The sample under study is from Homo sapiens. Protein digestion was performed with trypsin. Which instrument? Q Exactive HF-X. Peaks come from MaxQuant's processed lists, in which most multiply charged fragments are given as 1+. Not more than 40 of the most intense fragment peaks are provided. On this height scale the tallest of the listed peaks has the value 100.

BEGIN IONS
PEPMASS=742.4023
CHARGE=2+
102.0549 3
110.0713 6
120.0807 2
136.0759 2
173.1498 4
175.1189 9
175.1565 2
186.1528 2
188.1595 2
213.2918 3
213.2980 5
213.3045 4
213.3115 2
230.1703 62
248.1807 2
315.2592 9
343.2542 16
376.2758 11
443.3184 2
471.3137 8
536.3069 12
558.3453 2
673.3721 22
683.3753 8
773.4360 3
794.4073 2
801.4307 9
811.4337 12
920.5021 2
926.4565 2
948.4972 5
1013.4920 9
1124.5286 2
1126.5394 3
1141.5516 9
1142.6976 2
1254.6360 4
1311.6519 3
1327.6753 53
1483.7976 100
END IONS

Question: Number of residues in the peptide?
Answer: Length: 8 residues.

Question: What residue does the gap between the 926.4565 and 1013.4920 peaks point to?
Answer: For a gap of 87.0355, the match is serine (S), with residue mass 87.0320.

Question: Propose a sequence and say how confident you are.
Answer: (+229.16)-LQSDQFC(+57.02)K(+229.16) (very high, 99%)

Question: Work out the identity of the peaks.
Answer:
376.2758 y1
536.3069 y2
683.3753 y3
811.4337 y4
926.4565 y5
1013.4920 y6
1141.5516 y7
343.2542 b1
471.3137 b2
558.3453 b3
673.3721 b4
801.4307 b5
948.4972 b6
794.4073 y4-17
1124.5286 y7-17
315.2592 a1
443.3184 a2
773.4360 a5
920.5021 a6
1483.7976 parent
120.0807 imm(F)
230.1703 cleaved tag

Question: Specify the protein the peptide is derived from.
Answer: Glutathione S-transferase Mu 3 (GSTM3, P21266), residues 202 to 209.